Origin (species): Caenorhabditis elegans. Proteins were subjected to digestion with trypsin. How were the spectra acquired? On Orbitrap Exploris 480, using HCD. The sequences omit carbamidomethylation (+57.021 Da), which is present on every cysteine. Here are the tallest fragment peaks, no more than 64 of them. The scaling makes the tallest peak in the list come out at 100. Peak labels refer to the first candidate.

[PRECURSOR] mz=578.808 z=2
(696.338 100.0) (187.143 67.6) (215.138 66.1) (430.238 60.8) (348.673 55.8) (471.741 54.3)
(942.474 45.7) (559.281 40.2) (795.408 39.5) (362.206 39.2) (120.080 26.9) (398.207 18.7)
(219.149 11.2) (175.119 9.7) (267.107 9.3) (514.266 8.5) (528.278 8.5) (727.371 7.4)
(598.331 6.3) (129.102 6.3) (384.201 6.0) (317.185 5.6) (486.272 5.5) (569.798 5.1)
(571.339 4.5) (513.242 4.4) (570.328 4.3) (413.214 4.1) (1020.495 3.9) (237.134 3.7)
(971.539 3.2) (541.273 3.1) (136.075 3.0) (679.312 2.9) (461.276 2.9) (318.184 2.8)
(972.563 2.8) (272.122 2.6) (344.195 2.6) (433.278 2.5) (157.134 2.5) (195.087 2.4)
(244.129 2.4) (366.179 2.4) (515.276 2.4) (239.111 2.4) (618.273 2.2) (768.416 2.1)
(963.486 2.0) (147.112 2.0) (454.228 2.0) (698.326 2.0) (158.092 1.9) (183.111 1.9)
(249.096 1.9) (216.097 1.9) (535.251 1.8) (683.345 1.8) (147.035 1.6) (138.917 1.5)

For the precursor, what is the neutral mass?
The calculation (m/z − 1.00728) × 2 returns 1155.601 Da.

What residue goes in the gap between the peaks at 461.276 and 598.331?
The two peaks differ by 137.055; this matches histidine (H), residue mass 137.059.

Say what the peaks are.
175.119 is y1, 430.238 is y4, 559.281 is y5, 696.338 is y6, 348.673 is y6(2+), 795.408 is y7, 398.207 is y7(2+), 942.474 is y8, 471.741 is y8(2+), 528.278 is y9(2+), 215.138 is b2, 362.206 is b3, 461.276 is b4, 598.331 is b5, 727.371 is b6, 158.092 is y1-NH3, 413.214 is y4-NH3, 541.273 is y5-H2O, 679.312 is y6-NH3, 344.195 is b3-H2O, 187.143 is a2, 433.278 is a4, 569.798 is prec-H2O(2+), 237.134 is int VH, 239.111 is int HE-CO, 249.096 is int HE-H2O, 267.107 is int HE, 384.201 is int FVH, 513.242 is int FVHE, 120.080 is F immonium

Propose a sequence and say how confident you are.
TLFVHEPASR 99%